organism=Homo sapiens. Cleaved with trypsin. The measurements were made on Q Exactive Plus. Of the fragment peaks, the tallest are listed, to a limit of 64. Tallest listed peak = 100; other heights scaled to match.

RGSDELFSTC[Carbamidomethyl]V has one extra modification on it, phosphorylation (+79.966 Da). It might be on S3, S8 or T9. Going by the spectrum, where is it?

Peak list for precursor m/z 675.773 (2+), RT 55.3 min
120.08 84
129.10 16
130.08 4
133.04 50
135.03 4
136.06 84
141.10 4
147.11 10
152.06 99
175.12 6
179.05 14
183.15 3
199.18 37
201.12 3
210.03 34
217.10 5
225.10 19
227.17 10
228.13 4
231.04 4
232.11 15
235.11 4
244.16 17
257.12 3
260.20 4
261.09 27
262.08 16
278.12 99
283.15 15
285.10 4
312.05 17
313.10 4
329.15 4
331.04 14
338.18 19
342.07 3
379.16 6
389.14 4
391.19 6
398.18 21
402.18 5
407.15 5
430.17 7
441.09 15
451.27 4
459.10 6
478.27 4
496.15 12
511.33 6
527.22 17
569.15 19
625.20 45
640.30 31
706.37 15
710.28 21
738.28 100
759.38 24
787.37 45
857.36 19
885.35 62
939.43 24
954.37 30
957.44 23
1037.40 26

The modification is assigned to S3: RGS[Phospho]DELFSTC[Carbamidomethyl]V. Modification at S3 explains b5 at 625.20, b6 at 738.28 and b7 at 885.35; modification at S8 does not. Checked against b5 at 625.20, b6 at 738.28 and b7 at 885.35: S3 fits, no fit for T9.

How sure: very high, 99%
What each peak is: 120.08 = imm. F, 133.04 = imm. C(cam), 217.10 = internal FS-H2O, 235.11 = internal FS, 262.08 = internal TC[Carbamidomethyl], 278.12 = y2, 283.15 = b3-H3PO4, 379.16 = y3, 398.18 = b4-H3PO4, 496.15 = b4, 527.22 = b5-H3PO4, 625.20 = b5, 640.30 = b6-H3PO4, 710.28 = a6, 738.28 = b6, 787.37 = b7-H3PO4, 857.36 = a7, 885.35 = b7, 954.37 = b8-H2O